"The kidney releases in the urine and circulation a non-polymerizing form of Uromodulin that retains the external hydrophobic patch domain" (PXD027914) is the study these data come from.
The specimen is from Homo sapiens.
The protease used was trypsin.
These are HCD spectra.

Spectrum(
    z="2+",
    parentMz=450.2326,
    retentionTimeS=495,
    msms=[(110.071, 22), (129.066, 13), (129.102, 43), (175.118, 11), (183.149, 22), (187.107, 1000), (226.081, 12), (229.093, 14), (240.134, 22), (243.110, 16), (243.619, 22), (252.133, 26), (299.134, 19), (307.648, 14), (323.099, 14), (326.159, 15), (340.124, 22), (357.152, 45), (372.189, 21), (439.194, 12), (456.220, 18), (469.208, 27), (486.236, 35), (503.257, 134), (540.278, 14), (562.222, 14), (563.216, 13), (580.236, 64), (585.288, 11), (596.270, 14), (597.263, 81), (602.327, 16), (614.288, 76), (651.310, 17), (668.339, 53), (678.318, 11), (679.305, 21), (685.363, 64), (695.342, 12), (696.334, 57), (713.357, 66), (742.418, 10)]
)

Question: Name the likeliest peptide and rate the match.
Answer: KENNQVPA - strong, 90%

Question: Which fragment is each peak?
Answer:
187.107  y2
372.189  b3
486.236  b4
243.619  b4(2+)
614.288  b5
307.648  b5(2+)
713.357  b6
240.134  b2-18
469.208  b4-17
597.263  b5-17
299.134  b5-17(2+)
695.342  b6-18
696.334  b6-17
685.363  a6
229.093  internal NN
243.110  internal NQ
357.152  internal NNQ
456.220  internal NNQV